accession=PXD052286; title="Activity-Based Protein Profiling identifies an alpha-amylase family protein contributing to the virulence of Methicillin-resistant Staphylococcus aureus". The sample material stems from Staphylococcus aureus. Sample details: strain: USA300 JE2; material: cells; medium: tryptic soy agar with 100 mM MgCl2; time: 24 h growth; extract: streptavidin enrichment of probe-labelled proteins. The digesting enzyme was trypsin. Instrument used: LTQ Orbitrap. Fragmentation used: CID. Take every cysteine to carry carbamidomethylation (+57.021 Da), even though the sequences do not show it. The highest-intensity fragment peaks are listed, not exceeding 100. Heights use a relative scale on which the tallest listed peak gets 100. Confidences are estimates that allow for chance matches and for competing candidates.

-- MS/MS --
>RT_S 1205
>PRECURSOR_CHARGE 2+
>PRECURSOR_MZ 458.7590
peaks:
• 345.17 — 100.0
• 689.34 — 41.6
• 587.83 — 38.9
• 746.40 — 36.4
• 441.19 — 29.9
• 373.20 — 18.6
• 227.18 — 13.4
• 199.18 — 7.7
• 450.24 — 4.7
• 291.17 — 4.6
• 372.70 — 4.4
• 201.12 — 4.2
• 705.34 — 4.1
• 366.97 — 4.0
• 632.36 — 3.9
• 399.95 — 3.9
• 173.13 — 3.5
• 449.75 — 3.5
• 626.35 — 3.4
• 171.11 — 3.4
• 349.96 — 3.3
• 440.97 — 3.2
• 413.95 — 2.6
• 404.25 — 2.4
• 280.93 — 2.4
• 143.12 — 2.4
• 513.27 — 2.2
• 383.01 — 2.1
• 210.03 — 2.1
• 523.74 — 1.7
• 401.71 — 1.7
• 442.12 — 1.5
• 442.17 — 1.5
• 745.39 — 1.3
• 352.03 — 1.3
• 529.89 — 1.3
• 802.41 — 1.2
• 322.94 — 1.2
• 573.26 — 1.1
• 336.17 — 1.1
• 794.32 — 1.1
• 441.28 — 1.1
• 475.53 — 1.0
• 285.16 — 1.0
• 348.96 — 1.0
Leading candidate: AVNDIIGSK, 95%
Theoretical neutral mass: 915.5025 Da; Mass error: +1.0 ppm; Explained intensity: 18%; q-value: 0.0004; Residues whose order the peaks leave open: A1-V2, D4-I5, G7-K9
Peak labels: a2 (143.12); b2 (171.11); b3 (285.16); y3 (291.17); y4 (404.25); parent-H2O(2+) (449.75); parent-NH3(2+) (450.24); b5 (513.27); b6 (626.35); y6 (632.36); y7 (746.40)